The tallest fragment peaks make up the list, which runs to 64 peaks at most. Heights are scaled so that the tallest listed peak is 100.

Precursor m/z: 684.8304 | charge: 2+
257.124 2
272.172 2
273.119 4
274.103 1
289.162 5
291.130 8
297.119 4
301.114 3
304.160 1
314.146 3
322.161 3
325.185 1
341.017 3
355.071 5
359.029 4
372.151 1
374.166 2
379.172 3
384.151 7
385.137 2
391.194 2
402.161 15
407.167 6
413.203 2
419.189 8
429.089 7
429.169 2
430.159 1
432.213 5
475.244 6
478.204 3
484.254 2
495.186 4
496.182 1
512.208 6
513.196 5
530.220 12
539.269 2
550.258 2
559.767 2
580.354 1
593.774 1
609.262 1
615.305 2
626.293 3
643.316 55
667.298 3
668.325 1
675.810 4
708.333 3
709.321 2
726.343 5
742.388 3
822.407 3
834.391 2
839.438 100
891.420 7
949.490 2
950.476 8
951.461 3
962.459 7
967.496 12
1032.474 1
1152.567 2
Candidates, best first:
- TDGQQPVPQENR 99%
Molecular formula: C55H89N19O22
Mass error: +2.4 ppm
Share of listed intensity explained: 71%
Backbone bonds with an ion: 8 of 11
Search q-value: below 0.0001
Ions assigned: int QQ = 257.124 | b(3) = 274.103 | y(2) = 289.162 | int DGQ = 301.114 | int GQQ = 314.146 | int QPV = 325.185 | int QEN = 372.151 | a(4) = 374.166 | b(4)-18 = 384.151 | b(4)-17 = 385.137 | b(4) = 402.161 | y(8)-18^2 = 475.244 | y(8)^2 = 484.254 | b(5)-18 = 512.208 | b(5)-17 = 513.196 | b(5) = 530.220 | y(9)-18^2 = 539.269 | b(6)-18 = 609.262 | y(5)-17 = 626.293 | y(5) = 643.316 | b(7)-18 = 708.333 | b(7)-17 = 709.321 | b(7) = 726.343 | y(6) = 742.388 | y(7)-17 = 822.407 | y(7) = 839.438 | y(8)-18 = 949.490 | y(8)-17 = 950.476 | b(9) = 951.461 | y(8) = 967.496 | y(10) = 1152.567

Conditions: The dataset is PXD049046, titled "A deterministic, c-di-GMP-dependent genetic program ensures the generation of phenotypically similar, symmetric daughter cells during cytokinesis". Sample from Myxococcus xanthus. Conditions of this sample: material: cells; treatment: biotin 100 µM and cephalexin 35 µg/ml; time: 4 h; medium: 1% CTT liquid medium; extract: streptavidin enrichment of biotinylated proteins, on-bead tryptic digest. Proteins were subjected to digestion with trypsin. Note that the data were acquired on Orbitrap Exploris 480 with HCD fragmentation.